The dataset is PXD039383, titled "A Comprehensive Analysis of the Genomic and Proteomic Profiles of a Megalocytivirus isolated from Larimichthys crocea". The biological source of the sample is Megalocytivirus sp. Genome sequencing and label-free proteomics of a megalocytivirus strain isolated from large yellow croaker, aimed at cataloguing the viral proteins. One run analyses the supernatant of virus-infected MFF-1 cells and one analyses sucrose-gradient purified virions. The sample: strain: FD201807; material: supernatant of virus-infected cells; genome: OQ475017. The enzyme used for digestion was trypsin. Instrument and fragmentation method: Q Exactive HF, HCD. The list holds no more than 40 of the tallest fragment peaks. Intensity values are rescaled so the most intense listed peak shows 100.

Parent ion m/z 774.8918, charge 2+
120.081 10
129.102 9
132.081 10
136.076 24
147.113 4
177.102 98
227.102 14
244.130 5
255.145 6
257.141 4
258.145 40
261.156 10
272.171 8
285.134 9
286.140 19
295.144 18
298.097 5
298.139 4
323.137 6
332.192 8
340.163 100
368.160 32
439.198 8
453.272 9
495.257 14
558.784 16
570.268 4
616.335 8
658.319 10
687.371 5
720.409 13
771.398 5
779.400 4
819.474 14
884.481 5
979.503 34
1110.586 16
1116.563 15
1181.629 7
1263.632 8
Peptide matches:
#1 D(+57.02)LFHC(+57.02)VSFTLPR (25%)
#2 (+57.02)-DLFHC(+57.02)VSFTLPR (10%)
#3 something else (65%)
The site of the modification is ambiguous.
Measured neutral mass: 1547.769 Da
Assigned peaks for the leading candidate: 272.17: y2, 720.41: y6, 819.47: y7, 979.50: y8, 1116.56: y9, 558.78: y9^2, 1263.63: y10, 286.14: b2, 570.27: b4, 255.15: y2-17, 258.15: a2, 120.08: immonium F